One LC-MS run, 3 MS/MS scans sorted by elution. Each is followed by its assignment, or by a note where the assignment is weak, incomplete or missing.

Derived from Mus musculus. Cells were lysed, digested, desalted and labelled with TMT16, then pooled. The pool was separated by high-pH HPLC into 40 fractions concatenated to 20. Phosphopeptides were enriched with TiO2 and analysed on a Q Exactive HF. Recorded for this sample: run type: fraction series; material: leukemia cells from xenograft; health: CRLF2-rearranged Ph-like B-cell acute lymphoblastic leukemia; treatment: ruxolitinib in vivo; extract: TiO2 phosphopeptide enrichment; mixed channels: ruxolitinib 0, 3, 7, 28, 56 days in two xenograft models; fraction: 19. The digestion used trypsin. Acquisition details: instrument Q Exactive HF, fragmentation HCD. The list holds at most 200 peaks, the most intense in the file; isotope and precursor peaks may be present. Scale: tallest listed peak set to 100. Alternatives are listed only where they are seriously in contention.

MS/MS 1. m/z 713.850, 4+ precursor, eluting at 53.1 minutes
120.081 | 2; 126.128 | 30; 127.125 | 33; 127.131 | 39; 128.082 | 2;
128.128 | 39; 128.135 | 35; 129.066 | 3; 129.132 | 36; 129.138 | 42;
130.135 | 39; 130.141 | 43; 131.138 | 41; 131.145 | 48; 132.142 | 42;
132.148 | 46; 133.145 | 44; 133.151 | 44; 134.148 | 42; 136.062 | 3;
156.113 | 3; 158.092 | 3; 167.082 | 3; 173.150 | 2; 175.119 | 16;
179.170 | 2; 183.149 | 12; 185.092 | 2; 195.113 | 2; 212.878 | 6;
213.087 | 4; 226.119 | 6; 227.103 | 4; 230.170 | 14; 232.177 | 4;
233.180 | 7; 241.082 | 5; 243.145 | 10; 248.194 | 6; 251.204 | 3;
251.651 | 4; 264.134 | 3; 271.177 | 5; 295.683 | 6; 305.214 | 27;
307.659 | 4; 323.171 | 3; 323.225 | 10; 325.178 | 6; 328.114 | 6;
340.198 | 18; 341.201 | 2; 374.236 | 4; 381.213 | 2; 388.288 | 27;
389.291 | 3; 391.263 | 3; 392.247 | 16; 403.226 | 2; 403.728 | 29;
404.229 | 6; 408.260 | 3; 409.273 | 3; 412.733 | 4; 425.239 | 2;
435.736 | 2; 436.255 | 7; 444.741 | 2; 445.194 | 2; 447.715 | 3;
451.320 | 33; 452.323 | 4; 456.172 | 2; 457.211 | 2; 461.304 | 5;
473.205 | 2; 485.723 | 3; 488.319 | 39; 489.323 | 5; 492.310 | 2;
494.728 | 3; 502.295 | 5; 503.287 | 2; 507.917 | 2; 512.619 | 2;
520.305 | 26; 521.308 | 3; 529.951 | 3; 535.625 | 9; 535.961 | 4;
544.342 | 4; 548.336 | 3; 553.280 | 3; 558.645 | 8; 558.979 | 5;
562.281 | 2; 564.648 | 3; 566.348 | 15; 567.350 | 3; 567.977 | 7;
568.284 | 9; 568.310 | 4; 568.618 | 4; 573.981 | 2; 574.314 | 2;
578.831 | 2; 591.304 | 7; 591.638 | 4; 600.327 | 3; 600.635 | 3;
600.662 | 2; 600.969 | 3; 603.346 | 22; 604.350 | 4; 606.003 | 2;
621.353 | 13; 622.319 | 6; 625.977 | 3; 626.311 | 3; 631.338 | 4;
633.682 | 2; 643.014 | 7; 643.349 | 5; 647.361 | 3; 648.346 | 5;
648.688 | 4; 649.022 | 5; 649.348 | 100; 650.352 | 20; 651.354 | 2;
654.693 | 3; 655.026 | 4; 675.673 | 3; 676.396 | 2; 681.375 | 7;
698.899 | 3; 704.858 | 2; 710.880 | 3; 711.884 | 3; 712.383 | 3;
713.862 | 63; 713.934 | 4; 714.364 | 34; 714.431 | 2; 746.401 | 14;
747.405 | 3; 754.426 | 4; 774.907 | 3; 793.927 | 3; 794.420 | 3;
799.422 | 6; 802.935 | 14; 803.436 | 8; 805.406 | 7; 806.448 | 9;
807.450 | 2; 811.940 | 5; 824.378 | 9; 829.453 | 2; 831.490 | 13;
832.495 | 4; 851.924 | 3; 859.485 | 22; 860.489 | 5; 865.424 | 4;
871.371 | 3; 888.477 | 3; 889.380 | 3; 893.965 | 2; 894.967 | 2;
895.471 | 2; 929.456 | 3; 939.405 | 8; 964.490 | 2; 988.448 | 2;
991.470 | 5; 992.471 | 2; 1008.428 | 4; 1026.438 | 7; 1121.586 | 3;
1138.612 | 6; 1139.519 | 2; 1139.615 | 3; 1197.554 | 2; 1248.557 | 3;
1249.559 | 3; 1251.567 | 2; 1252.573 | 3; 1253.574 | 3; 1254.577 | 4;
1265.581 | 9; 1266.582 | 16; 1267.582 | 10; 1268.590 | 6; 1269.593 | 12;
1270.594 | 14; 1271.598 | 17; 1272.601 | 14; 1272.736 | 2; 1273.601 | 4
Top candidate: (tmtpro)-SQESIC(cam)ENIN(deam)S(ph)NGENLAK(tmtpro)R
Chance of being right: 15%
Lower-ranked matches: (tmtpro)-SQESIC(cam)ENINS(ph)N(deam)GENLAK(tmtpro)R - 10%; (tmtpro)-SQESIC(cam)EN(deam)INS(ph)NGENLAK(tmtpro)R - 5%; something unlisted - 70%
Peak labels for the first candidate: 175.119 [y1 +R] | 603.346 [y8^2+] | 392.247 [b1 +(tmtpro)-S] | 520.305 [b2 +Q] | 649.348 [b3 +E] | 1252.573 [b8] | 158.092 [y1-NH3] | 502.295 [b2-H2O] | 631.338 [b3-H2O] | 492.310 [a2] | 621.353 [a3] | 305.214 [whole tag] | 126.128 [reporter ion] | 127.125 [reporter ion] | 127.131 [reporter ion] | 128.128 [reporter ion] | 128.135 [reporter ion] | 129.132 [reporter ion] | 129.138 [reporter ion] | 130.135 [reporter ion] | 130.141 [reporter ion] | 131.138 [reporter ion] | 131.145 [reporter ion] | 132.142 [reporter ion] | 132.148 [reporter ion] | 133.145 [reporter ion] | 133.151 [reporter ion] | 134.148 [reporter ion] | 521.308 [b2 M+1] | 650.352 [b3 M+1] | 651.354 [b3 M+2] | 1253.574 [b8 M+1]

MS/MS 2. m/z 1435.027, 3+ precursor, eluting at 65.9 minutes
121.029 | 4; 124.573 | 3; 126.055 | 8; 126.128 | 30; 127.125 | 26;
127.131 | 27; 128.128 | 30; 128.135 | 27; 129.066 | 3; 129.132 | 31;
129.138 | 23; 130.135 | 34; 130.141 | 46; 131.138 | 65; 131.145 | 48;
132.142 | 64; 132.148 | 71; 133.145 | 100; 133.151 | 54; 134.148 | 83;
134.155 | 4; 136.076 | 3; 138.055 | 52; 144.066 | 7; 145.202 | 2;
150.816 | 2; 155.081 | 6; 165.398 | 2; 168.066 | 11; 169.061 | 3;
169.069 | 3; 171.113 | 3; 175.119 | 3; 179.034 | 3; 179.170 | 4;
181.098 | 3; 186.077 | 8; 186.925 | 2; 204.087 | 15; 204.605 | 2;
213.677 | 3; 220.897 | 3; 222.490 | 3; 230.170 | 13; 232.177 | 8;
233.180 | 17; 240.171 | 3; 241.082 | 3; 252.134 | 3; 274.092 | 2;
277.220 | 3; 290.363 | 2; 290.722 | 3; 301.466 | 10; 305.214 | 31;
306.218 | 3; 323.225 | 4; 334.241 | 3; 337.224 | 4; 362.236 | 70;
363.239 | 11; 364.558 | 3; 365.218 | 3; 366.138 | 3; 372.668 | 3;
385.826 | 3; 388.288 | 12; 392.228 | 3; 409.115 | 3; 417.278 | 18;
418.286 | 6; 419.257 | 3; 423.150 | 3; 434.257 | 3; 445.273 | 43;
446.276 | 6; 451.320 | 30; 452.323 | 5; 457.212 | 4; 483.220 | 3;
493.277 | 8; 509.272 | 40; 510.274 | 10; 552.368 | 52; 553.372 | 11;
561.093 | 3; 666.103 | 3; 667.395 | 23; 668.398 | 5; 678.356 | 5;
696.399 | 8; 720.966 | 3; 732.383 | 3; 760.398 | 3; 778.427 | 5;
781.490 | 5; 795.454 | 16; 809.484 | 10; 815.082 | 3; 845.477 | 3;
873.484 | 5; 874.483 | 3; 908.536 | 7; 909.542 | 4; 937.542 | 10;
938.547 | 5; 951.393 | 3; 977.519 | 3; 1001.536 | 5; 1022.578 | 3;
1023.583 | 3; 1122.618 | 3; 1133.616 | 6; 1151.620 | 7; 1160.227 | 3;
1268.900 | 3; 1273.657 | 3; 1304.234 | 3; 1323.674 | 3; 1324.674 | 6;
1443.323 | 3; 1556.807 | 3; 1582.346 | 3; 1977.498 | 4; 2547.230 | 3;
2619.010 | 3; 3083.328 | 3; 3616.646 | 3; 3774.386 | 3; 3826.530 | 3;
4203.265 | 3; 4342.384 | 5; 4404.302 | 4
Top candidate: (tmtpro)-GM(ox)PPGLQGQSVSSGSSEIK(tmtpro)S(ph)DDEGDENLQDTK(tmtpro) selected as M+2
Chance of being right: 20%
Lower-ranked matches: (tmtpro)-GM(ox)PPGLQGQSVS(ph)SGSSEIK(tmtpro)SDDEGDENLQDTK(tmtpro) selected as M+2 - 20%; (tmtpro)-GM(ox)PPGLQGQSVSS(ph)GSSEIK(tmtpro)SDDEGDENLQDTK(tmtpro) selected as M+2 - 15%; (tmtpro)-GM(ox)PPGLQGQSVSSGSS(ph)EIK(tmtpro)SDDEGDENLQDTK(tmtpro) selected as M+2 - 15%; something unlisted - 30%
The site of the modification is ambiguous.
Peak labels for the first candidate: 451.320 [y1 +K(tmtpro)] | 552.368 [y2 +T] | 667.395 [y3 +D] | 795.454 [y4 +Q] | 908.536 [y5 +L] | 1022.578 [y6 +N] | 1151.620 [y7 +E] | 1323.674 [y9 +GD] | 362.236 [b1 +(tmtpro)-G] | 509.272 [b2 +M(ox)] | 760.398 [b5 +PPG] | 873.484 [b6 +L] | 1001.536 [b7 +Q] | 1273.657 [b10 +GQS] | 778.427 [y4-NH3] | 1133.616 [y7-H2O] | 445.273 [b2-CH4SO] | 696.399 [b5-CH4SO] | 809.484 [b6-CH4SO] | 937.542 [b7-CH4SO] | 1122.618 [b9-CH4SO] | 3616.646 [b29-H2O] | 334.241 [a1] | 252.134 [PPG internal] | 365.218 [PPGL internal] | 493.277 [PPGLQ internal] | 305.214 [whole tag] | 126.128 [reporter ion] | 127.125 [reporter ion] | 127.131 [reporter ion] | 128.128 [reporter ion] | 128.135 [reporter ion] | 129.132 [reporter ion] | 129.138 [reporter ion] | 130.135 [reporter ion] | 130.141 [reporter ion] | 131.138 [reporter ion] | 131.145 [reporter ion] | 132.142 [reporter ion] | 132.148 [reporter ion] | 133.145 [reporter ion] | 133.151 [reporter ion] | 134.148 [reporter ion] | 134.155 [reporter ion] | 306.218 [whole tag M+1] | 363.239 [b1 M+1] | 446.276 [b2-CH4SO M+1] | 452.323 [y1 M+1] | 510.274 [b2 M+1] | 553.372 [y2 M+1] | 668.398 [y3 M+1] | 874.483 [b6 M+1] | 909.542 [y5 M+1] | 938.547 [b7-CH4SO M+1] | 1023.583 [y6 M+1] | 1324.674 [y9 M+1]

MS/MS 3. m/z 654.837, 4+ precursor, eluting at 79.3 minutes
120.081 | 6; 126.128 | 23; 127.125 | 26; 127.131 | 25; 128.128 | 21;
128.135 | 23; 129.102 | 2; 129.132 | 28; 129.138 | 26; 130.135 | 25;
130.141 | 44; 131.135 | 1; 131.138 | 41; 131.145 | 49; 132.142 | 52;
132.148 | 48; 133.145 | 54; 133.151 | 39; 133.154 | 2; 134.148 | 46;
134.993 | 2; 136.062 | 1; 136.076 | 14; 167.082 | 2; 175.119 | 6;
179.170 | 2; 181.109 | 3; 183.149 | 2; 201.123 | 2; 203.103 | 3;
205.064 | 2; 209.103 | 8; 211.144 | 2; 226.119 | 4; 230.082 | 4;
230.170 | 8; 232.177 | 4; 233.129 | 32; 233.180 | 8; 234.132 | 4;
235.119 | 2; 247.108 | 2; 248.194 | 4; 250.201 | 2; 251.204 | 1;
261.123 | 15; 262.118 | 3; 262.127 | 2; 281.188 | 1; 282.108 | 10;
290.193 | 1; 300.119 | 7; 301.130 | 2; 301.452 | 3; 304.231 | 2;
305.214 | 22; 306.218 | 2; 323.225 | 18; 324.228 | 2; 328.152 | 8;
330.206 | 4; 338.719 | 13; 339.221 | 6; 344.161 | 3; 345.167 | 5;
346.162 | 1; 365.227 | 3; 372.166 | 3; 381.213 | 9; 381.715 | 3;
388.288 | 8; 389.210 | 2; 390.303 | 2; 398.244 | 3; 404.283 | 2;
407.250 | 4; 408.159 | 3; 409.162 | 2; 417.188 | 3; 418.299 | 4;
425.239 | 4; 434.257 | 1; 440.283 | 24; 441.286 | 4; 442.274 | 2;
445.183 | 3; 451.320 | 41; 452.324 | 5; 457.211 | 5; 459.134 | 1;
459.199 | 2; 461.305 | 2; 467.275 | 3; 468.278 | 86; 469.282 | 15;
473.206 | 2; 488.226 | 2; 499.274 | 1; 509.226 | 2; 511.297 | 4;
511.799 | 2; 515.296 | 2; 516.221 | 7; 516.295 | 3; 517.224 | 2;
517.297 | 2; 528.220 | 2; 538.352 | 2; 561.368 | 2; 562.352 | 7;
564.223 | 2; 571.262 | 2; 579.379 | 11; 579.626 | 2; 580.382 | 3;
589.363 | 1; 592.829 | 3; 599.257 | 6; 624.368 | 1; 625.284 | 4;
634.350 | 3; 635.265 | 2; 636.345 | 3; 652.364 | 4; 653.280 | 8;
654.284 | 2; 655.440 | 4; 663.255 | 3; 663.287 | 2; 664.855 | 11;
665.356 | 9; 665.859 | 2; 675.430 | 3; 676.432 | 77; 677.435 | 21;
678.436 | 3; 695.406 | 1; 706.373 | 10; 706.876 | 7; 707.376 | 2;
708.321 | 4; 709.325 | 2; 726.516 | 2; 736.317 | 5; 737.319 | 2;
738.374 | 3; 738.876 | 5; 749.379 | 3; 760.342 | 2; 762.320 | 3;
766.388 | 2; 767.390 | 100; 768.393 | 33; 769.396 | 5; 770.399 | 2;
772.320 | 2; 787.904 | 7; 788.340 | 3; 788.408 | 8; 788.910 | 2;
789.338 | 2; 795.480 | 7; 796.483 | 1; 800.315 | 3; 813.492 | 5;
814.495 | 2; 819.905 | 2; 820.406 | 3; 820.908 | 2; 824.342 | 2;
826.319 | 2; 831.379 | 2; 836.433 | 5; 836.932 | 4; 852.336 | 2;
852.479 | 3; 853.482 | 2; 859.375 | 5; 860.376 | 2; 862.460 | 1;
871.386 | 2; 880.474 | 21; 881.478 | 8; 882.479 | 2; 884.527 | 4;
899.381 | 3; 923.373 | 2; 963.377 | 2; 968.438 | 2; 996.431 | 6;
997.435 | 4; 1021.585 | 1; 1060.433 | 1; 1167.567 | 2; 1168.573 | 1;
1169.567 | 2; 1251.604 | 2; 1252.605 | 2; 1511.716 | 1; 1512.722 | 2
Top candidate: (tmtpro)-YPSDLPYM(ox)GSYHAHPQK(tmtpro) selected as M+1
Chance of being right: 98%
Peak labels: 451.320 [y1 +K(tmtpro)] | 579.379 [y2 +Q] | 290.193 [y2^2+] | 676.432 [y3 +P] | 338.719 [y3^2+] | 813.492 [y4 +H] | 407.250 [y4^2+] | 884.527 [y5 +A] | 1021.585 [y6 +H] | 511.297 [y6^2+] | 592.829 [y7^2+ +Y] | 636.345 [y8^2+ +S] | 664.855 [y9^2+ +G] | 738.374 [y10^2+ +M(ox)] | 819.905 [y11^2+ +Y] | 468.278 [b1 +(tmtpro)-Y] | 652.364 [b3 +PS] | 767.390 [b4 +D] | 880.474 [b5 +L] | 561.368 [y2-H2O] | 562.352 [y2-NH3] | 330.206 [y3-NH3^2+] | 795.480 [y4-H2O] | 434.257 [y5-NH3^2+] | 706.373 [y10-CH4SO^2+] | 787.904 [y11-CH4SO^2+] | 634.350 [b3-H2O] | 749.379 [b4-H2O] | 862.460 [b5-H2O] | 440.283 [a1] | 624.368 [a3] | 852.479 [a5] | 181.109 [HA-CO internal] | 183.149 [LP-CO internal] | 205.064 [M(ox)G internal] | 209.103 [HA internal] | 211.144 [LP internal] | 226.119 [PQ internal] | 233.129 [PY-CO internal] | 235.119 [HP internal] | 261.123 [PY internal] | 282.108 [PSD-H2O internal] | 300.119 [PSD internal] | 301.130 [YH internal] | 346.162 [HAH internal] | 372.166 [YHA internal] | 408.159 [PYM(ox) internal] | 445.183 [GSYH internal] | 459.199 [SYHA internal] | 509.226 [YHAH internal] | 136.076 [imm. Y] | 305.214 [whole tag] | 126.128 [reporter ion] | 127.125 [reporter ion] | 127.131 [reporter ion] | 128.128 [reporter ion] | 128.135 [reporter ion] | 129.132 [reporter ion] | 129.138 [reporter ion] | 130.135 [reporter ion] | 130.141 [reporter ion] | 131.135 [reporter ion] | 131.138 [reporter ion] | 131.145 [reporter ion] | 132.142 [reporter ion] | 132.148 [reporter ion] | 133.145 [reporter ion] | 133.151 [reporter ion] | 133.154 [reporter ion] | 134.148 [reporter ion] | 234.132 [PY-CO internal M+1] | 262.127 [PY internal M+1] | 306.218 [whole tag M+1] | 339.221 [y3^2+ M+1] | 409.162 [PYM(ox) internal M+1] | 441.286 [a1 M+1] | 452.324 [y1 M+1] | 469.282 [b1 M+1] | 511.799 [y6^2+ M+1] | 580.382 [y2 M+1] | 665.356 [y9^2+ M+1] | 665.859 [y9^2+ M+2] | 677.435 [y3 M+1] | 678.436 [y3 M+2] | 706.876 [y10-CH4SO^2+ M+1] | 707.376 [y10-CH4SO^2+ M+2] | 738.876 [y10^2+ M+1] | 768.393 [b4 M+1] | 769.396 [b4 M+2] | 770.399 [b4 M+3] | 788.408 [y11-CH4SO^2+ M+1] | 788.910 [y11-CH4SO^2+ M+2] | 796.483 [y4-H2O M+1] | 814.495 [y4 M+1] | 820.406 [y11^2+ M+1] | 820.908 [y11^2+ M+2] | 853.482 [a5 M+1] | 881.478 [b5 M+1] | 882.479 [b5 M+2]